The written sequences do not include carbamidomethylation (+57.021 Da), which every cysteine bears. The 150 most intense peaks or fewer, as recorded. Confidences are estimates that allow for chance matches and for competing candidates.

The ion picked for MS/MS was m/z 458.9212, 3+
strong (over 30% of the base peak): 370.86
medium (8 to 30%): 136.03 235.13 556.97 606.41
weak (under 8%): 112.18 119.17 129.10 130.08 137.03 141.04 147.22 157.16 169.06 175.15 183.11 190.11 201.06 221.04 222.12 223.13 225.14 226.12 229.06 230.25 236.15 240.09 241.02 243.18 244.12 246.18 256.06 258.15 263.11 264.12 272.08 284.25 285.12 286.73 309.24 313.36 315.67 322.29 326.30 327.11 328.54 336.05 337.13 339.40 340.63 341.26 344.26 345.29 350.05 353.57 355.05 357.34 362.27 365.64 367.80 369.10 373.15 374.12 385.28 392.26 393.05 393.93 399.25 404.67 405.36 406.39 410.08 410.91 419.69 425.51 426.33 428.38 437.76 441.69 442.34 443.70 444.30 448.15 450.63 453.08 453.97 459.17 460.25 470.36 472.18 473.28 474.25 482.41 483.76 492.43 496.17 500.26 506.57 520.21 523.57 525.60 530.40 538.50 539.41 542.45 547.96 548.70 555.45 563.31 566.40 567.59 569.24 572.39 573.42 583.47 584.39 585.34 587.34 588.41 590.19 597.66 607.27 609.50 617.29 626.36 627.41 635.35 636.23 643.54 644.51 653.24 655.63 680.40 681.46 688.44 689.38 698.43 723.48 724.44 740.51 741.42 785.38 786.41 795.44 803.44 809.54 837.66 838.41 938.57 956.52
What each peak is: y(1)+ +R at 175.15 | y(6)+ at 740.51 | y(6)++ at 370.86 | y(7)++ +D at 428.38 | y(8)++ +K at 492.43 | y(9)++ +E at 556.97 | y(10)++ +V at 606.41 | b(2)+ +YV at 263.11 | b(5)+ +EKD at 635.35 | y(6)-NH3+ at 723.48 | y(9)-H2O++ at 547.96 | a(2)+ at 235.13 | imm. Y at 136.03 | b(5)+ isotope at 636.23 | y(6)-NH3+ isotope at 724.44 | y(6)+ isotope at 741.42
Proposed peptide: YVEKDPALQRR
Estimated confidence: 0.99
Next best: nothing close
Modified residues: none
Formula: C60H99N19O18
Precursor error: +0.2 ppm
Explained intensity: 66%
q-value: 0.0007
Neutral mass: 1373.742 Da

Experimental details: The study's record names Rhizobium sp. Leaf68 and Sphingomonas sp. Leaf257. The protease here was trypsin. Measured on Orbitrap Fusion (HCD). Fragment tolerance: 0.5 m/z.